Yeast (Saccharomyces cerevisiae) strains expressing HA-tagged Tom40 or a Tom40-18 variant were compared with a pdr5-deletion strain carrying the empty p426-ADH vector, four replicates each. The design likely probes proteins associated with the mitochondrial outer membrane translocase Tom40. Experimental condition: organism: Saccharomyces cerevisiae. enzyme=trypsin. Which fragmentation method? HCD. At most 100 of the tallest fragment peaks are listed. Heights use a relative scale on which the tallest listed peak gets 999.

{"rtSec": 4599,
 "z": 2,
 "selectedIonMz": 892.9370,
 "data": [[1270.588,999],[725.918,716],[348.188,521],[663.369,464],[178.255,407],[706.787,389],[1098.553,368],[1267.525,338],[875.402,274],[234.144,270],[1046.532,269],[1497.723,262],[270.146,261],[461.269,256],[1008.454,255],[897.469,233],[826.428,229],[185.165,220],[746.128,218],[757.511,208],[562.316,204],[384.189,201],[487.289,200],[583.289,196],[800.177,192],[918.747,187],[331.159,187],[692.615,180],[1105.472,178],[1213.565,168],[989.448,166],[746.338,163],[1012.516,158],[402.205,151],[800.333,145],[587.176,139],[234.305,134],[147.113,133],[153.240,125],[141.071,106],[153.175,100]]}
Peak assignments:
mz,ion
147.113,y1+
234.144,y2+
270.146,b3-H2O+
331.159,y3-NH3+
348.188,y3+
384.189,b5-H2O+
402.205,b5+
461.269,y4+
562.316,y5+
663.369,y6+
826.428,y7+
897.469,y8+
1098.553,y10+
1105.472,b12-NH3+
1213.565,y11+
1270.588,y12+
1497.723,y15+
Possible identities:
  SSLGGIGDSNAYTTINSK (0.99)
PTMs: none | Chemical formula: C74H121N21O30 | Mass error: +0.4 ppm | Intensity explained: 48% | Bond coverage: 13 of 17 | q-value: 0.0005 | Termini: one end was not made by the enzyme